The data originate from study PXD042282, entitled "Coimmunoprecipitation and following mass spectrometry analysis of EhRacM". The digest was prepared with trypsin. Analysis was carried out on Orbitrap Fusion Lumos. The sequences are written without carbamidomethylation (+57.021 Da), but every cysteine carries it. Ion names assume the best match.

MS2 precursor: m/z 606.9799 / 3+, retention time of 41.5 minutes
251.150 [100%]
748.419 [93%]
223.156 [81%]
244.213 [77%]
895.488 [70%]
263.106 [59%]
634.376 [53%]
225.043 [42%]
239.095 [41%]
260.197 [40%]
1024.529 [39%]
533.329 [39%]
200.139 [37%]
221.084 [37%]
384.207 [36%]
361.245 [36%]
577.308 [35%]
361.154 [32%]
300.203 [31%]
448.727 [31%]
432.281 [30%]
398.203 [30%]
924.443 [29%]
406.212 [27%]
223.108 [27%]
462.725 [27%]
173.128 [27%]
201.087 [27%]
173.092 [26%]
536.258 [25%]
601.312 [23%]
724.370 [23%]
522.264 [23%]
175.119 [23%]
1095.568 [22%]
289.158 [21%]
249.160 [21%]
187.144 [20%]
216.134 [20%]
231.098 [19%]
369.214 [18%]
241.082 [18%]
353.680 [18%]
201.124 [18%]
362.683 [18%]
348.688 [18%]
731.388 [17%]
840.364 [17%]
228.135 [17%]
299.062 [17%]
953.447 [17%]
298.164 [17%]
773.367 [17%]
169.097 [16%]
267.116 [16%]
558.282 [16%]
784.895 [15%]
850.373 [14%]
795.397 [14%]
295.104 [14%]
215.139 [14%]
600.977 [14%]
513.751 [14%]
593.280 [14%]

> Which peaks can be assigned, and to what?
y2 = 260.197 | y3 = 361.245 | y4 = 432.281 | y5 = 533.329 | y6 = 634.376 | y7 = 748.419 | y8 = 895.488 | y9 = 1024.529 | y10 = 1095.568 | y14++ = 784.895 | b2 = 251.150 | b5++ = 298.164 | b6++ = 362.683 | b7 = 795.397 | b7++ = 398.203 | b8 = 924.443 | b8++ = 462.725 | b9++ = 536.258 | b10++ = 593.280 | y7-NH3 = 731.388 | b5-H2O = 577.308 | b5-H2O++ = 289.158 | b6-H2O++ = 353.680 | a2 = 223.156 | parent-H2O+++ = 600.977 | internal-TA = 173.092 | internal-LS-CO = 173.128 | internal-TL-CO = 187.144 | internal-EA = 201.087 | internal-LS = 201.124 | internal-TL = 215.139 | internal-SK = 216.134 | parent-H2O+++ isotope = 601.312

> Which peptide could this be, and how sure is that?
{"HLSKEEAEFNTTATLK": 0.99}

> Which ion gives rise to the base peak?
The annotation at m/z 251.150 is b2, which stands for the first 2 residues (HL), charge 1+.

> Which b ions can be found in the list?
b2, b5, b6, b7, b8, b9 and b10.

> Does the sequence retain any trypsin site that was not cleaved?
1 skipped, after K4.